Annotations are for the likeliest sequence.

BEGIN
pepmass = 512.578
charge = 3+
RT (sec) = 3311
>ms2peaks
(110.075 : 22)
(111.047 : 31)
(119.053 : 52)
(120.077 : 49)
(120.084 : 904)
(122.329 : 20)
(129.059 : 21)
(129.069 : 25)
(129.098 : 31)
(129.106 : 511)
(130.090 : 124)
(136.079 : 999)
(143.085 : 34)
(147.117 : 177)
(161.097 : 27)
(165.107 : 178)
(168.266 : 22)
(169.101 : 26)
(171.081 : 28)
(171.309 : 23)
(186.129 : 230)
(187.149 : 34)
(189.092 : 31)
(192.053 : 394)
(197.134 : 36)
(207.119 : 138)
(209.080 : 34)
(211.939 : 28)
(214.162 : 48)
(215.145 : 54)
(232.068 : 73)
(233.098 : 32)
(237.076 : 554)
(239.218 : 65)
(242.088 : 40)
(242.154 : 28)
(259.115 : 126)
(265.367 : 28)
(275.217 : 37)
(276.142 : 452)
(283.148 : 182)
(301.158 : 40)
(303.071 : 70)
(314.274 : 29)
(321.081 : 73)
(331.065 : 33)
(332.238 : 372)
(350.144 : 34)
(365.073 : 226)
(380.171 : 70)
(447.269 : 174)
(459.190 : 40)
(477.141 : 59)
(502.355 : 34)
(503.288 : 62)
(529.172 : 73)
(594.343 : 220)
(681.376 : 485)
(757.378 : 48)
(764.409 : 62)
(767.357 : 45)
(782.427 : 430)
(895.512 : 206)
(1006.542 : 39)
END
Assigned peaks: none
Top hit: [+42.0106]-YC[+57.0215]FQITSFDGKK
Reliability: tentative
Lower-ranked matches: SATDGNTSTTPPTSAK, doubtful
The fragments do not clearly separate these candidates.
Precursor neutral mass: 1534.712 Da

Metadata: In terms of species, the sample is from Homo sapiens. Enzymatic digestion was performed using trypsin. The peptide ions were fragmented by HCD.